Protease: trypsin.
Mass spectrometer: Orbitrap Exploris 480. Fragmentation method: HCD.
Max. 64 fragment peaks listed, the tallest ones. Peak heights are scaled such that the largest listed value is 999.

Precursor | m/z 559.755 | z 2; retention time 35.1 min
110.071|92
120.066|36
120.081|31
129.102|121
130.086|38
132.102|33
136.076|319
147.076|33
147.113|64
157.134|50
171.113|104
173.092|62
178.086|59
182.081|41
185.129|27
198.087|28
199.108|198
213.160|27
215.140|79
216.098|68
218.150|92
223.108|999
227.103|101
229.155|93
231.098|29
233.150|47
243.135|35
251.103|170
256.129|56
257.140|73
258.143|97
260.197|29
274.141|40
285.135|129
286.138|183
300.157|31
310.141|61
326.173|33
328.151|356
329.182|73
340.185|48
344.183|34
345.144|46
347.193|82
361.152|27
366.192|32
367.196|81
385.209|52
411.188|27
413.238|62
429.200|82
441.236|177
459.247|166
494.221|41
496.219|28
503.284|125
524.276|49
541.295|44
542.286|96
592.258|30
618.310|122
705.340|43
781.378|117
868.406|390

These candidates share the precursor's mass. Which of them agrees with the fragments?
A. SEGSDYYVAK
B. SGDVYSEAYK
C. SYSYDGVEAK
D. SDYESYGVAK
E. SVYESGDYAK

Best fit: C
Match counts for b and y ions: 2 for A, 1 for B, 8 for C, 2 for D and 2 for E.

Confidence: 99%
Ions assigned: y1 = 147.113, y2 = 218.150, y3 = 347.193, y5 = 503.284, y6 = 618.310, y7 = 781.378, y8 = 868.406, b2 = 251.103, y1-18 = 129.102, y1-17 = 130.086, y3-18 = 329.182, a2 = 223.108, a3 = 310.141, int(GVE) = 286.138, int(VEA) = 300.157, immonium Y = 136.076